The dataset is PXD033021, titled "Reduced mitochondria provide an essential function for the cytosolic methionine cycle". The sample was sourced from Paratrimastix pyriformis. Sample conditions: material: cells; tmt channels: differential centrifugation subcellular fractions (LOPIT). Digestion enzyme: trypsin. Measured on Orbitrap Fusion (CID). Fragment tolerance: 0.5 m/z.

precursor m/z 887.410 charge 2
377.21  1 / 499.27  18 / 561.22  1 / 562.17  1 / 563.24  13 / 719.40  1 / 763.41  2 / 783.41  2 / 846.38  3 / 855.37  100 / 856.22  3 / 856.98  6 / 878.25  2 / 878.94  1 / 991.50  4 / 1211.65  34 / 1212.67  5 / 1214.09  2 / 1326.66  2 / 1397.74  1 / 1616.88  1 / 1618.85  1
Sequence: [TMT6plex]-M[Oxidation]AN[Deamidated]GYPMPSSYGPR
Certainty: 90%
Molecular formula: C74[13C]4H117N18[15N]O24S2
Calculated mass: 1772.8065 Da
Bond coverage: 5 of 13
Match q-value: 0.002
Protein: Polyadenylate-binding protein (PAPYR_3454, A0ABQ8UML7)
Protein positions: 901-914
Taxon: Paratrimastix pyriformis
Residues whose order the peaks leave open: G4-Y5, P6-M7, P8-R14
Fragment annotation:
763.41 y7+
991.50 y9+
1211.65 y11+
1326.66 y12+
377.21 b1+
563.24 b3+
783.41 b5+
878.25 precursor-H2O++
1212.67 y11+ M+1